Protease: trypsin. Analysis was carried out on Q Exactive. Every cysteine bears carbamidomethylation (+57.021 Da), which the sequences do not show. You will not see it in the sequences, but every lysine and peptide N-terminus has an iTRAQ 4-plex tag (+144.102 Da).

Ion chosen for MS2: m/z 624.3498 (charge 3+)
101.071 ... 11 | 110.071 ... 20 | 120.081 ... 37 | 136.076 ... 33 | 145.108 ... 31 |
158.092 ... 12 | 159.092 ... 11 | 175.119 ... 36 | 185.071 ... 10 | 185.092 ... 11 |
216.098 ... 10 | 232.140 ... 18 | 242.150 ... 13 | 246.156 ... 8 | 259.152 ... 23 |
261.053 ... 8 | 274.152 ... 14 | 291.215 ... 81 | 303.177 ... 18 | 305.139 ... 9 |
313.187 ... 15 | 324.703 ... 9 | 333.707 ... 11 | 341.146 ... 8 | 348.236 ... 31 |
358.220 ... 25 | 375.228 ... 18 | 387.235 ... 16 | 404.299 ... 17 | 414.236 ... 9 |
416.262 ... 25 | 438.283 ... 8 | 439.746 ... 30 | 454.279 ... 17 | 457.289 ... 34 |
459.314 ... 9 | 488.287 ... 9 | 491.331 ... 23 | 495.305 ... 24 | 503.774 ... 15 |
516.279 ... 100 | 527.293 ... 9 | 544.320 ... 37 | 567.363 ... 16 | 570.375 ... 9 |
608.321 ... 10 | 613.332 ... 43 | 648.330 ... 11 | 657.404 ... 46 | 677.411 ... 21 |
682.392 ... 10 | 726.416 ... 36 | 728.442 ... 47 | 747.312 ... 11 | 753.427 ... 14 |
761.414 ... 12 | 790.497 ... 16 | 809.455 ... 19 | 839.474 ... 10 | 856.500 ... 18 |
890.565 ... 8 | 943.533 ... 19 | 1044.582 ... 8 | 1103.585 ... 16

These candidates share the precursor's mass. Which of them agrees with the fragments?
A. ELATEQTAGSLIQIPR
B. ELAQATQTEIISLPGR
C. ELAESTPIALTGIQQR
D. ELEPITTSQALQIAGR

ELEPITTSQALQIAGR, option D. Tally of matched b and y ions: 3 for A, 4 for B, 5 for C and 15 for D.

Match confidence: 0.99
Assignments: 101.071 [immonium Q], 145.108 [intact tag], 158.092 [y1-NH3], 175.119 [y1], 216.098 [int(SQ)], 232.140 [y2], 242.150 [int(LQ)], 246.156 [a1], 274.152 [b1], 303.177 [y3], 313.187 [int(QAL)], 387.235 [b2], 416.262 [y4], 488.287 [a3], 516.279 [b3], 527.293 [y5-NH3], 544.320 [y5], 613.332 [b4], 657.404 [y6], 726.416 [b5], 728.442 [y7], 809.455 [b6-H2O], 839.474 [y8-NH3], 856.500 [y8], 943.533 [y9], 1044.582 [y10]